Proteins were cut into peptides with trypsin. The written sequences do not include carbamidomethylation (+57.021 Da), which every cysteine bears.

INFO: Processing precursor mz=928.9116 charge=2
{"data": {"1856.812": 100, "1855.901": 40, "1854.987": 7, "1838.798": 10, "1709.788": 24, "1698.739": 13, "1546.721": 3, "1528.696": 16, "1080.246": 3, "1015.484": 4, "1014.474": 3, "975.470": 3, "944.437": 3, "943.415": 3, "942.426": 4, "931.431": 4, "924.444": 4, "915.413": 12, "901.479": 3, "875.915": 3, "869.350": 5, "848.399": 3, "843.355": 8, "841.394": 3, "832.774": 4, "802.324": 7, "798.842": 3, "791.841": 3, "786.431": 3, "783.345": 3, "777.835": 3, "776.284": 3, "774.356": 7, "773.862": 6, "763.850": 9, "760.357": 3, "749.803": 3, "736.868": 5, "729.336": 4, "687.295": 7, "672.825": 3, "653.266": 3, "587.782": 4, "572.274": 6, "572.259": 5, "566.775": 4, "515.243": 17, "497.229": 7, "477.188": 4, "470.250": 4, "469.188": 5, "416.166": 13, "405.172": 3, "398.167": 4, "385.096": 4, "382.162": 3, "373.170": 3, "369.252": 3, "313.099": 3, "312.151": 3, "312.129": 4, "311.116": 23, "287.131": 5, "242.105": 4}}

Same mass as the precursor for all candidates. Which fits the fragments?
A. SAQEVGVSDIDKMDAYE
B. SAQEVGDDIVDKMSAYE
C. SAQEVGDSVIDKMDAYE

B
Ion matches (b and y): 8 for A, 15 for B and 9 for C.

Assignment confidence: confident, 99%
Fragment assignments: b(3) at 287.13, y(3) at 382.16, b(4)-H2O at 398.17, y(4) at 469.19, b(5)-H2O at 497.23, b(5) at 515.24, b(6) at 572.27, b(7) at 687.30, b(14)-H2O++ at 729.34, b(15)++ at 773.86, b(8) at 802.32, y(7) at 843.36, b(9) at 915.41, y(8) at 942.43, b(10) at 1014.47, b(10) iso1 at 1015.48, b(15)-H2O at 1528.70, b(15) at 1546.72, y(15) at 1698.74, b(16) at 1709.79